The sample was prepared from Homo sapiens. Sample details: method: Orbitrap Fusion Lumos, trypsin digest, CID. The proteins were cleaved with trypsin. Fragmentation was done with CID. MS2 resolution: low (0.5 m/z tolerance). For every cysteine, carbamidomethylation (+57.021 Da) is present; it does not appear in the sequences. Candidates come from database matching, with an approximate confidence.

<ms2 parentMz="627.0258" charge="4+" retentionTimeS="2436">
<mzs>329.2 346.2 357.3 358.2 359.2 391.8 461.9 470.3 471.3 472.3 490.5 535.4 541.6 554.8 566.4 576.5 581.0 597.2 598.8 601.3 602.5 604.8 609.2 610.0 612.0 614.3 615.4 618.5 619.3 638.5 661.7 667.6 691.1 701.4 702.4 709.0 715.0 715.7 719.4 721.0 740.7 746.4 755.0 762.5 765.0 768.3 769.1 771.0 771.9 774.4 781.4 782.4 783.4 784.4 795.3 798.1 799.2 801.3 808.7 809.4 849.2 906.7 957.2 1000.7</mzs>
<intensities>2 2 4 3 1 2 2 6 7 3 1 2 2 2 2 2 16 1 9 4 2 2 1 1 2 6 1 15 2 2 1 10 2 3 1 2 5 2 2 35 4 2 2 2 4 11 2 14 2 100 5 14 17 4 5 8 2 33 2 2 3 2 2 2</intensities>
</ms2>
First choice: NACCSTN(+0.98)TSQEAHKDVSYLYR, moderate, 75%; else NACCSTNTSQ(+0.98)EAHKDVSYLYR, very low, 5%; else something else, very low, 20%
Measured neutral mass: 2504.074 Da
Fragment assignments, taking the likeliest candidate:
mz,ion
598.8,y(15)-H2O+++
614.3,y(4)
615.4,y(4) iso1
667.6,y(17)+++
691.1,y(11)++
701.4,y(5)
702.4,y(5) iso1
721.0,y(18)+++
768.3,y(19)-H2O+++ or y(19)-NH3+++
774.4,y(19)+++
782.4,y(6)-H2O
783.4,y(6)-NH3
784.4,y(6)-NH3 iso1
798.1,y(20)+++ or y(13)++
849.2,y(14)++
906.7,y(15)++